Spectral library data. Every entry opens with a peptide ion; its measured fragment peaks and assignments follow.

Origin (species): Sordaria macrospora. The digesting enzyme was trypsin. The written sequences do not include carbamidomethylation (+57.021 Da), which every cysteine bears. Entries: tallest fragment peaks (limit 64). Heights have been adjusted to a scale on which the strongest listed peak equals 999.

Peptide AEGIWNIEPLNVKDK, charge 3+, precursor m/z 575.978
813.482 / 999 y7, 173.092 / 416 a2, 159.092 / 387 imm. W, 942.521 / 333 y8, 201.087 / 311 b2, 301.129 / 257 WN internal, 258.108 / 235 b3, 1055.605 / 218 y9,
129.102 / 194 y1-18, 1106.614 / 181, 924.509 / 181 y8-18, 1169.656 / 168 y10, 143.118 / 156 GI-28 internal, 343.197 / 155 VKD internal, 120.079 / 144, 325.188 / 139 PLN internal,
284.101 / 137, 603.345 / 117 y5, 155.081 / 111, 136.076 / 99, 424.256 / 95 PLNV internal, 511.774 / 81, 173.128 / 79, 671.309 / 76 b6,
200.139 / 72 NI-28 internal, 228.134 / 70 NI internal, 147.112 / 70 y1, 262.140 / 65 y2, 183.148 / 62 PL-28 internal, 243.133 / 62 IE internal, 489.763 / 60, 950.481 / 56,
414.211 / 55 IWN internal, 130.065 / 52, 667.374 / 51 PLNVKD internal, 716.420 / 51 y6, 215.139 / 50 IE-28 internal, 211.143 / 50 PL internal, 170.060 / 50, 390.234 / 49 y3,
175.118 / 49, 678.366 / 49 y11^2+, 407.243 / 47 y7^2+, 214.096 / 45, 130.086 / 42 y1-17, 132.081 / 42, 796.443 / 39, 567.299 / 35,
489.301 / 33 y4, 535.285 / 32, 471.234 / 31 GIWN internal, 1152.604 / 30, 739.367 / 29, 201.122 / 28, 669.848 / 27 y11-17^2+, 187.087 / 26,
288.203 / 26, 934.484 / 26, 978.518 / 26, 552.348 / 25 PLNVK internal, 171.112 / 25 GI internal, 784.392 / 25 b7, 938.465 / 25, 584.318 / 24
P(correct): 99%

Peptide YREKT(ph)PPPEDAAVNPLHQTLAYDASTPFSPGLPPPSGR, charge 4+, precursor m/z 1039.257
610.329 / 999 y6, 1208.642 / 765 y12, 877.488 / 581 y9, 660.347 / 307 b5-98, 2687.239 / 148 b23, 2848.360 / 146 b26-98, 2928.333 / 128 b26-18, 964.520 / 127 y10,
2409.155 / 123 b21, 2827.293 / 116 b25-18, 2830.359 / 109, 513.277 / 108 y5, 332.160 / 107 PFS internal, 2946.343 / 96 b26, 642.335 / 86, 2311.164 / 80 b21-98,
416.224 / 72 y4, 1111.585 / 71 y11, 2660.314 / 70 b24-98, 2758.272 / 63 b24, 2758.306 / 62, 1648.730 / 56 b14, 780.437 / 53 y8, 599.319 / 51 PFSPGL internal,
2812.355 / 49, 2572.236 / 47 b22, 577.308 / 46 b4, 1456.167 / 45, 2225.042 / 45 b19, 3544.644 / 44 b32, 1309.681 / 44 y13, 1205.094 / 42 b21^2+,
2729.307 / 40, 1581.758 / 40, 1534.699 / 40 b13, 1295.137 / 39 b23-98^2+, 2338.110 / 38 b20, 2474.242 / 33 b22-98, 1293.555 / 32 b10, 1415.704 / 31,
2320.101 / 31 b20-18, 1337.640 / 31 b12-98, 2240.137 / 29 b20-98, 2747.326 / 28 b25-98, 723.412 / 28 y7, 1295.619 / 27, 1396.719 / 24 y14, 758.318 / 23 b5,
571.327 / 23, 1723.850 / 23 b32-98^2+, 897.071 / 22, 2786.330 / 22, 1206.071 / 21, 1590.762 / 20, 1994.934 / 20, 350.132 / 20 AYD internal,
1929.914 / 19, 314.149 / 19 PFS-18 internal, 2909.330 / 19, 1344.139 / 19 b23^2+, 593.306 / 19 y6-17, 2884.296 / 18, 355.197 / 18 SPGL internal, 1455.680 / 18
P(correct): 95%